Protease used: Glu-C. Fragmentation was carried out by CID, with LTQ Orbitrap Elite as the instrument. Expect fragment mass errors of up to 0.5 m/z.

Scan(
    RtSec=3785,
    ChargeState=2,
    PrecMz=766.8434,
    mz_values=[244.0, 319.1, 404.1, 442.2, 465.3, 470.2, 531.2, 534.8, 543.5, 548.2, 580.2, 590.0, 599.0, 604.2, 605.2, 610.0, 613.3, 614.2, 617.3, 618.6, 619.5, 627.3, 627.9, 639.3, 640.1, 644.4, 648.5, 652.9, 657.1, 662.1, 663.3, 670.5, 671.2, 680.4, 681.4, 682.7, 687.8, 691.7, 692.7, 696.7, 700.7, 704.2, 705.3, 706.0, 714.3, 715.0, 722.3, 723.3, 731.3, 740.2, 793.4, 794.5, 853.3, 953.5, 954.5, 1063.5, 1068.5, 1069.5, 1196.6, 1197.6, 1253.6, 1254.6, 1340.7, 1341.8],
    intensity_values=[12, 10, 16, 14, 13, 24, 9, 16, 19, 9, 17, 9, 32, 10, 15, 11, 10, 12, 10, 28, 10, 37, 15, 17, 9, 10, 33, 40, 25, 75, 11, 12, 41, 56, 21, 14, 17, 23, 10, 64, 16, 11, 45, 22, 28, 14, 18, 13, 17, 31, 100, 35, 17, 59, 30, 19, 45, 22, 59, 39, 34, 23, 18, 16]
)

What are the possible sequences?
FANHPLLC[Carbamidomethyl]DQGSSS
Reliability: very strong, 99%
Competing matches: n/a

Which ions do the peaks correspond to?
793.4 -> b7, 953.5 -> b8, 1196.6 -> b10, 680.4 -> b6, 1068.5 -> b9, 1197.6 -> b10 13C, 627.3 -> b11++, 794.5 -> b7 13C, 1253.6 -> b11, 599.0 -> b10++, 740.2 -> y7, 954.5 -> b8 13C, 714.3 -> b13++, 470.2 -> b4, 1254.6 -> b11 13C, 1069.5 -> b9 13C, 681.4 -> b6 13C, 1063.5 -> y10, 1340.7 -> b12, 853.3 -> y8, 580.2 -> y6, 1341.8 -> b12 13C, 534.8 -> b9++, 442.2 -> a4, 465.3 -> y5, 319.1 -> y4-H2O

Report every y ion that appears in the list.
y5, y6, y7, y8 and y10.